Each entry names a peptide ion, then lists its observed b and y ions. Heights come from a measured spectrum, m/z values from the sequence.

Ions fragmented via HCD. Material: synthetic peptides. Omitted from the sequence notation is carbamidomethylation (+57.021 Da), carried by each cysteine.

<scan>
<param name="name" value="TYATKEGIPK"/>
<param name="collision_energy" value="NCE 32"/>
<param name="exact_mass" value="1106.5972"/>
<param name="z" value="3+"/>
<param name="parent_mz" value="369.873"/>
<mz_values>147.113 244.166 265.118 272.160 336.155 336.208 357.250 386.732 414.271 422.250 503.782 543.314 671.409 751.362 772.456 843.493</mz_values>
<intensity_values>24 100 8 1 2 8 2 12 8 9 2 17 11 1 6 2</intensity_values>
<assignment>"y1" "y2" "b2" "y5^2+" "b3" "y6^2+" "y3" "y7^2+" "y4" "y8^2+" "y9^2+" "y5" "y6" "b7" "y7" "y8"</assignment>
</scan>

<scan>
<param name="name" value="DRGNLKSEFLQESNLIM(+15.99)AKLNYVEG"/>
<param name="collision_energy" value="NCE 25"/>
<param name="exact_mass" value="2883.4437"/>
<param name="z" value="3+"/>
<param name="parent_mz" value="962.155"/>
<mz_values>205.082 304.150 524.265 556.284 644.836 684.379 709.357 752.873 809.895 822.436 866.437 900.453 922.979 996.496 1032.015 1040.508 1096.062 1153.592</mz_values>
<intensity_values>18 18 13 18 37 24 43 32 40 25 100 15 60 41 37 36 19 44</intensity_values>
<assignment>"y2" "y3" "b9^2+" "b5" "b11^2+" "b6" "b12^2+" "b13^2+" "b14^2+" "y7" "b15^2+" "b8" "b16^2+" "b17^2+" "b18^2+" "y9" "b19^2+" "y10"</assignment>
</scan>

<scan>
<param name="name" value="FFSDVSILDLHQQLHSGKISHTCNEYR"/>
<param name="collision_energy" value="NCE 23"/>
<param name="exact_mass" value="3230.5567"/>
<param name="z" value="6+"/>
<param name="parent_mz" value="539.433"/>
<mz_values>175.119 295.144 338.182 371.153 382.176 421.677 484.561 497.203 530.248 581.268 596.271 610.629 642.323 653.315 654.312 682.822 683.304 699.001 726.338 736.696 741.298 775.038 794.868 796.388 812.733 842.346 851.410 979.469</mz_values>
<intensity_values>5 44 27 7 11 11 2 100 7 5 38 3 2 20 5 7 28 32 19 14 6 48 9 4 36 7 2 2</intensity_values>
<assignment>"y1" "b2" "y2" "y5^2+" "b3" "y6^2+" "y12^3+" "b4" "y13^3+" "y4" "b5" "y15^3+" "b17^3+" "y16^3+" "y10^2+" "y11^2+" "b6" "y17^3+" "y12^2+" "y18^3+" "y5" "y19^3+" "y13^2+" "b7" "y20^3+" "y6" "y14^2+" "y16^2+"</assignment>
</scan>

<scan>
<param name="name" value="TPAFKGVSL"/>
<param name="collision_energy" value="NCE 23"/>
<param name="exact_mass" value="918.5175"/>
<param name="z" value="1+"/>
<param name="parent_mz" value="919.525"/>
<mz_values>270.145 417.213 503.319 545.308 602.330 650.387 701.398 721.424 788.430 818.477</mz_values>
<intensity_values>4 14 20 45 17 17 100 10 33 4</intensity_values>
<assignment>"b3" "b4" "y5" "b5" "b6" "y6" "b7" "y7" "b8" "y8"</assignment>
</scan>

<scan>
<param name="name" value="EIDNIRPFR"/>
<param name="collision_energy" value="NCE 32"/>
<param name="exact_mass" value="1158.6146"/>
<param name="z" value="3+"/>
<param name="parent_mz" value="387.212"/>
<mz_values>175.119 210.124 243.134 288.174 322.187 344.716 401.738 419.240 459.251 515.793 575.341</mz_values>
<intensity_values>19 3 1 11 3 25 50 38 100 7 1</intensity_values>
<assignment>"y1" "y3^2+" "b2" "y4^2+" "y2" "y5^2+" "y6^2+" "y3" "y7^2+" "y8^2+" "y4"</assignment>
</scan>

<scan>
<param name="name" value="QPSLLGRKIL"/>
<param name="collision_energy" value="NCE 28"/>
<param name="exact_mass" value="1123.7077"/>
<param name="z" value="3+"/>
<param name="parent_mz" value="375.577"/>
<mz_values>132.102 245.186 293.705 350.247 406.789 440.772 450.305 497.314 498.832 586.404 699.488 812.572 899.604</mz_values>
<intensity_values>100 12 23 66 21 8 64 65 11 68 58 4 6</intensity_values>
<assignment>"y1" "y2" "y5^2+" "y6^2+" "y7^2+" "b8^2+" "y8^2+" "b9^2+" "y9^2+" "y5" "y6" "y7" "y8"</assignment>
</scan>